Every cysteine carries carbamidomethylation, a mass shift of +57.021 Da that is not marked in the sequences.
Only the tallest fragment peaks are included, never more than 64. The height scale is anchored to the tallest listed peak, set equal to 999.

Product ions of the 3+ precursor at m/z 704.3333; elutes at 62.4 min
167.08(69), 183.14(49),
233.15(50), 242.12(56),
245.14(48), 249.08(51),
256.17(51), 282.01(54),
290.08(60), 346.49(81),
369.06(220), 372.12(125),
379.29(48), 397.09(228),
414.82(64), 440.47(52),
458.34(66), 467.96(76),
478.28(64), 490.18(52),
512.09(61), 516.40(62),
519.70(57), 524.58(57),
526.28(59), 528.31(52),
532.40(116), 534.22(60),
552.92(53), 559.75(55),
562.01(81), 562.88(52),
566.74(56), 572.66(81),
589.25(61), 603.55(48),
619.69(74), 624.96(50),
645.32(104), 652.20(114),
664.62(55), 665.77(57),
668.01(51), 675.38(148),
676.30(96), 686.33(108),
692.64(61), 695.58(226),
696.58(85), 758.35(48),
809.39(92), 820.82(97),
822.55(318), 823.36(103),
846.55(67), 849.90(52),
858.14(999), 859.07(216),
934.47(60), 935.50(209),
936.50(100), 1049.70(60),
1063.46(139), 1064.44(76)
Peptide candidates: no reliable match

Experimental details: Species: Sus scrofa domesticus. Conditions of this sample: strain: Duroc; material: seminal plasma extracellular vesicles; method: nano-LC C18, Orbitrap Fusion Lumos, positive mode, data-dependent acquisition. Proteolysis: trypsin. Fragmentation mode: HCD. Expect fragment mass errors of up to 0.5 m/z.